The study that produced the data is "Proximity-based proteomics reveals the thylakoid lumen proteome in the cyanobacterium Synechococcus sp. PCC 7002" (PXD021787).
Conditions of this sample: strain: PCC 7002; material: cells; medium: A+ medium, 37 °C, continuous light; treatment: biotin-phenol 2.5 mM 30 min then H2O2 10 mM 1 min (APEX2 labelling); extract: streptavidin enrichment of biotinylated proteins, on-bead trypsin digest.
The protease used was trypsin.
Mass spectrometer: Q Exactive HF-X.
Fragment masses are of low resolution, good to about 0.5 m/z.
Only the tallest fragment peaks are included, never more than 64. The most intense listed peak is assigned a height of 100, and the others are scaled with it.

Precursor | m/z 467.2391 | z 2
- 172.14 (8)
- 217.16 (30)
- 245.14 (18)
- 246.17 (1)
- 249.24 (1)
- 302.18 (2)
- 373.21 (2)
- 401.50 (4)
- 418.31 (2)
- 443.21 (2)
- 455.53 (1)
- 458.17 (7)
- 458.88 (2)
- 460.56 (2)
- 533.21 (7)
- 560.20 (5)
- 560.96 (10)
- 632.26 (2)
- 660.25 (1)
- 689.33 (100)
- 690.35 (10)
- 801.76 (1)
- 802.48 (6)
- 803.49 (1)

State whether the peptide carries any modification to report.
Modifications to report: none.

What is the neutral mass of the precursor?
First m/z − 1.00728, then × 2: 932.464 Da.

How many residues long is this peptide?
It contains 9 residues.

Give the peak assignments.
217.16 = a2; 245.14 = b2; 373.21 = a4; 458.17 = parent-H2O++; 533.21 = y5; 632.26 = y6; 689.33 = y7; 690.35 = y7 isotope; 802.48 = y8; 803.49 = y8 isotope

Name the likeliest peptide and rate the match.
MIGVDEAAK
P(correct): 99%
Other possibilities: none